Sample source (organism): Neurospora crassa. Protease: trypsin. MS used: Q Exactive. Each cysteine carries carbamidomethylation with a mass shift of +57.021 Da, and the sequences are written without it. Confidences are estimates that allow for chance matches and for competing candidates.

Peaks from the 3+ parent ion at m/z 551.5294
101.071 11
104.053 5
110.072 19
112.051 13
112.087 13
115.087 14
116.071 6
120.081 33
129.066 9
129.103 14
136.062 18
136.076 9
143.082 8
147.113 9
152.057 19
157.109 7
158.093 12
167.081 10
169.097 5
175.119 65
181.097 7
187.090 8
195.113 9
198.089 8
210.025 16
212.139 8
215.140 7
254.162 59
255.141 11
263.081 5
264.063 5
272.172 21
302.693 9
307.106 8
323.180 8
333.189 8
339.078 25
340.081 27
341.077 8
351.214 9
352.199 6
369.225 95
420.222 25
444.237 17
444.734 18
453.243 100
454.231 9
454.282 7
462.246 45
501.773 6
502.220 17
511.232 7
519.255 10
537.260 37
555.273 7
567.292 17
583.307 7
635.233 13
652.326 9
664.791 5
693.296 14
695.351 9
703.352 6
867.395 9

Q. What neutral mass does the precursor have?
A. Multiplying (m/z − 1.00728) by 3 gives a neutral mass of 1651.566 Da.

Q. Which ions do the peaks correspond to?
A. 175.119 = y1; 333.189 = y3; 420.222 = y4; 567.292 = y5; 695.351 = y7; 867.395 = y9; 129.066 = b2; 157.109 = y1-H2O; 158.093 = y1-NH3; 198.089 = b3-H3PO4; 101.071 = a2; 110.072 = immonium H; 112.087 = immonium R-NH3; 120.081 = immonium F

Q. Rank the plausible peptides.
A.
1. AGS(ph)EGS(ph)HGDGAFSTGR | very high, 99%

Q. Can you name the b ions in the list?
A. b2.

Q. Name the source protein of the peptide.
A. Uncharacterized protein (NCU07503, Q7SG39), residues 31 to 46.

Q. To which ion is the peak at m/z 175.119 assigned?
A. The ion y1 accounts for m/z 175.119: the last residue (R), charge 1+.

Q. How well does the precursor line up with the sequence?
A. Taking 551.5294 as the calculated m/z, the error equals -0.1 ppm.